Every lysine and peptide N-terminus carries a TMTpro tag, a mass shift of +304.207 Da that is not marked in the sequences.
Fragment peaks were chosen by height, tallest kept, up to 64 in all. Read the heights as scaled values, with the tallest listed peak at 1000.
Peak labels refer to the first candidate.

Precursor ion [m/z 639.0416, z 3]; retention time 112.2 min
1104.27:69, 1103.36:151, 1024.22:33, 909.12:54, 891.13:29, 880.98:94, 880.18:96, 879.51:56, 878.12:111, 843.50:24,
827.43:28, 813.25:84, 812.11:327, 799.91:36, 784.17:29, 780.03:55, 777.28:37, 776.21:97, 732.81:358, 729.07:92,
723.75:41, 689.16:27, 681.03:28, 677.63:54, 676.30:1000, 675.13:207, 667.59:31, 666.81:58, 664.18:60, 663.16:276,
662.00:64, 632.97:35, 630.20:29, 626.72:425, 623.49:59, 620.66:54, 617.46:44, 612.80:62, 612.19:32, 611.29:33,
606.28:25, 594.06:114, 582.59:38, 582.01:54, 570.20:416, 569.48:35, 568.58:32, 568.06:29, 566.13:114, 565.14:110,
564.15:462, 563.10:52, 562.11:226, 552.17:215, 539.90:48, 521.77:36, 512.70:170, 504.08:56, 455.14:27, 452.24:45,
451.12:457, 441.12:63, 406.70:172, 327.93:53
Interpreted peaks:
- y1+ +K, 451.12
- y2+ +L, 564.15
- y6++, 512.70
- y7++ +D, 570.20
- b4+, 776.21
- b9++, 676.30
- b10++ +L, 732.81
- b3-NH3+, 630.20
- y1+ isotope, 452.24
- y2+ isotope, 565.14
Sequence: GEREDLIAYLK
P(correct): 65%
Measured neutral mass: 1914.103 Da

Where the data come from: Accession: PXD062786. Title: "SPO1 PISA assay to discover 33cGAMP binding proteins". This one is from Bacillus phage SPO1. Digestion of the proteins employed trypsin. The spectra come from Orbitrap Eclipse, and fragmentation was by CID. The fragment scans are low resolution (about ±0.5 m/z).